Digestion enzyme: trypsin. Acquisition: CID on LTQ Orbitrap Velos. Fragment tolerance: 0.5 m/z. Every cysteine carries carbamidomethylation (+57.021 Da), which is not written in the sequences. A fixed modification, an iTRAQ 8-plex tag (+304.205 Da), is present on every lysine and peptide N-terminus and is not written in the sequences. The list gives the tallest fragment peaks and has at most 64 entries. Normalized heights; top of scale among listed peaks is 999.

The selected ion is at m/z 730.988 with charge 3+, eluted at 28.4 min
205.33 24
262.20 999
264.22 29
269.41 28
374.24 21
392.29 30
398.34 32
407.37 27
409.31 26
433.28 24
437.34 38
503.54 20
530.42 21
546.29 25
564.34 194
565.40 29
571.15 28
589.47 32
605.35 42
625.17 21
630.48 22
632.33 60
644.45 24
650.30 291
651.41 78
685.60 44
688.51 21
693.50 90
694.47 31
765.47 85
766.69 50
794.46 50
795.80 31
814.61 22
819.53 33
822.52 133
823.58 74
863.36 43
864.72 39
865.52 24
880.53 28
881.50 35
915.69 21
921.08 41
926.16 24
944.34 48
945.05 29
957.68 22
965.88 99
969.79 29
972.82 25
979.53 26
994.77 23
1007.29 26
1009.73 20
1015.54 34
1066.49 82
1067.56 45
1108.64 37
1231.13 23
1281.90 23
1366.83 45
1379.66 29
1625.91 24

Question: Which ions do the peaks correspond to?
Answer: 262.20 [y2]; 650.30 [y5]; 765.47 [y6]; 880.53 [y7]; 1066.49 [y9]; 685.60 [y11^2]; 814.61 [y13^2]; 392.29 [b1]; 564.34 [b3]; 693.50 [b4]; 822.52 [b5]; 965.88 [b14^2]; 632.33 [y5-18]; 546.29 [b3-18]; 1108.64 [b7-17]; 565.40 [b3+i]; 651.41 [y5+i]; 694.47 [b4+i]; 823.58 [b5+i]; 1067.56 [y9+i]

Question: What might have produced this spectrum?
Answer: SGDEEFRGEDDLCDSR
Confidence: 99%

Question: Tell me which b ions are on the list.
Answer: b1, b3, b4, b5 and b14.

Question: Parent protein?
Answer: A-kinase anchor protein 8 (Akap8, Q63014, Rattus norvegicus), residues 337 to 352.

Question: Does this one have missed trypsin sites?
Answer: 1: after R7.